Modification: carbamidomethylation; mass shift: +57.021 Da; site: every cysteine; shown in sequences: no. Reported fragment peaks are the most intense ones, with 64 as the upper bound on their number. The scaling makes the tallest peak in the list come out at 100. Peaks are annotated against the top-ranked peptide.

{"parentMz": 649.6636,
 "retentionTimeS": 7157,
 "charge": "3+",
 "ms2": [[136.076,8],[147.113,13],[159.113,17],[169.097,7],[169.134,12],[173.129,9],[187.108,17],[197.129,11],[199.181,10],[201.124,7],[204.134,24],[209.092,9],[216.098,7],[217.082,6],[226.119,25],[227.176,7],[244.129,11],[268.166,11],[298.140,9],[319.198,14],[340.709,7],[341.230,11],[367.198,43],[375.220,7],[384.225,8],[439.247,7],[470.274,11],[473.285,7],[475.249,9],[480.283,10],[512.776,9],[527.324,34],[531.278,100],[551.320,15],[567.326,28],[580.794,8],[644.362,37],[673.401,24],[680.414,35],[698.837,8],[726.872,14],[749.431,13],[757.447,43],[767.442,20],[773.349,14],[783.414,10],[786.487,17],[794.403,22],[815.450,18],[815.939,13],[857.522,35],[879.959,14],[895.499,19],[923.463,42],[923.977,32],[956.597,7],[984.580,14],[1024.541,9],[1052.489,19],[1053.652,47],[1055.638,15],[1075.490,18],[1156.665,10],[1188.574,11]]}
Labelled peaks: y1 = 147.113, y2 = 204.134, y3 = 367.198, y4 = 480.283, y5 = 551.320, y7 = 794.403, y9 = 1052.489, b3 = 341.230, b5 = 567.326, b6 = 680.414, b6++ = 340.709, b7 = 767.442, b7++ = 384.225, b8 = 895.499, b9 = 1024.541, b9++ = 512.776, b12++ = 698.837, y2-NH3 = 187.108, b7-H2O = 749.431, b7-H2O++ = 375.220, b8-H2O++ = 439.247, Imm-Y = 136.076
Match: LARPELSQEENEAIYGK
Probability: 0.99
Next best: none close
Modifications: none
Formula: C84H135N23O30
Precursor error: -2.8 ppm
Explained intensity: 31%
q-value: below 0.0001
Measured neutral mass: 1945.969 Da
Order not fixed by the main ion series: L1-R3, P4-E5, N11-E12

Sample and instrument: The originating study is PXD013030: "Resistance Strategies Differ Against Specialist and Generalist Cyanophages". Conditions of this sample: organism: Synechococcus; treatment: cyanophage infection. Peptides were produced with trypsin as the protease. The mass spectrometer used was Q Exactive, with HCD as the fragmentation method.